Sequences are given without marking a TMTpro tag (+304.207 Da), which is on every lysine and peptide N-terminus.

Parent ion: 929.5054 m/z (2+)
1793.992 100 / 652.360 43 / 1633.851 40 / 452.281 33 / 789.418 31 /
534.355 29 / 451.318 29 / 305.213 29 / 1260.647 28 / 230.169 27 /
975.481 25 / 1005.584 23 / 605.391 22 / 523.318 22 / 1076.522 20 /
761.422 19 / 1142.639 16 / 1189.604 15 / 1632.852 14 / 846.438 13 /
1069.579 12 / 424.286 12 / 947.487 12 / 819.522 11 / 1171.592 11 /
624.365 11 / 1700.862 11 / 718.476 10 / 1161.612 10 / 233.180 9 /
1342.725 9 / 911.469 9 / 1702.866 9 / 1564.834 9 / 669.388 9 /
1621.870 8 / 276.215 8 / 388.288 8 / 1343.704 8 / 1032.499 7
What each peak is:
451.318 → y1
669.388 → y3
1069.579 → y7
452.281 → b1
523.318 → b2
652.360 → b3
789.418 → b4
846.438 → b5
975.481 → b6
1076.522 → b7
1189.604 → b8
1260.647 → b9
534.355 → y2-64
605.391 → y3-64
718.476 → y4-64
819.522 → y5-64
1005.584 → y7-64
1142.639 → y8-64
1342.725 → y10-64
1171.592 → b8-18
424.286 → a1
624.365 → a3
761.422 → a4
947.487 → a6
1161.612 → a8
305.213 → whole tag
Ranked matches:
1) FAEHGETLAM(ox)K 99%
Elemental formula: C70[13C]14H134N16[15N]4O24S
Matched intensity: 66%
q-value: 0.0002
Observed mass: 1856.996 Da
Residues the ladder does not order: none

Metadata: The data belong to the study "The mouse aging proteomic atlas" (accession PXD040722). Sample organism: Mus musculus. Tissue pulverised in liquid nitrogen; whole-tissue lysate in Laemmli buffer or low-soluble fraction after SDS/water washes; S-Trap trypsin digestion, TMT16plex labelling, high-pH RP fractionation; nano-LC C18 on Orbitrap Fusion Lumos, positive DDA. Recorded for this sample: strain: C57BL/6J; genotype: wild type; mixed in run: ages 6, 15, 24 and 30 months. Digestion of the proteins employed trypsin. The instrument in this experiment was Orbitrap Fusion Lumos.